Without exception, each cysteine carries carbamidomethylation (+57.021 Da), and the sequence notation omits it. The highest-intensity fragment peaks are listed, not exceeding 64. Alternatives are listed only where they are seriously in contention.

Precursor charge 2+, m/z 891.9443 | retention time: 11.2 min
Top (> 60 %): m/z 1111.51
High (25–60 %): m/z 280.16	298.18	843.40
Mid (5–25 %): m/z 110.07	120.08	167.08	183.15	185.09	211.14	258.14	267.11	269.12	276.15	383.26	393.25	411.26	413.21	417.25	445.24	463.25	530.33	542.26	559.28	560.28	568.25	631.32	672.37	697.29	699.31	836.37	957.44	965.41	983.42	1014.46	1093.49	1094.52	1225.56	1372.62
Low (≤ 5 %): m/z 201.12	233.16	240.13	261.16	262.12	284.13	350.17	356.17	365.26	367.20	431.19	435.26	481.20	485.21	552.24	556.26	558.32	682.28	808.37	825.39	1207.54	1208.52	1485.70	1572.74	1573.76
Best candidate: LPSLFNPGNPDAFHEK
Confidence in the match: 99%
Not ruled out: none in contention
Formula: C82H119N21O24
Theoretical neutral mass: 1781.8737 Da
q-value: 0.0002
Precursor neutral mass: 1781.874 Da
Residues whose order the peaks leave open: L1-P2, P10-D11, E15-K16
Peaks accounted for: immonium H (110.07), immonium F (120.08), int. PS-H2O (167.08), a(2) (183.15), int. PS (185.09), int. SL (201.12), b(2) (211.14), int. LF-CO (233.16), y(2)-H2O (258.14), int. LF (261.16), int. FN (262.12), int. HE (267.11), int. NPG (269.12), y(2) (276.15), b(3)-H2O (280.16), b(3) (298.18), int. AFH (356.17), a(4) (383.26), b(4)-H2O (393.25), b(4) (411.26), y(3) (413.21), int. PDAF (431.19), int. PSLF (445.24), int. PGNPD (481.20), int. AFHE (485.21), a(5) (530.33), y(4)-H2O (542.26), int. PGNPDA (552.24), y(10)++ (556.26), b(5) (558.32), int. PSLFN (559.28), y(4) (560.28), int. PDAFH (568.25), y(5) (631.32), b(6) (672.37), int. PDAFHE (697.29), y(7)-H2O (825.39), y(7) (843.40), y(8) (957.44), y(9) (1014.46), y(10)-H2O (1093.49), y(10) (1111.51), y(11)-H2O (1207.54), y(11)-NH3 (1208.52), y(11) (1225.56), y(12) (1372.62), y(13) (1485.70), y(14) (1572.74)

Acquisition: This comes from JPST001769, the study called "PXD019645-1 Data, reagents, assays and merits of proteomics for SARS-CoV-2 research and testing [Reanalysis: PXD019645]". Proteolysis: trypsin. The mass spectrometer used for acquisition was Orbitrap Fusion Lumos.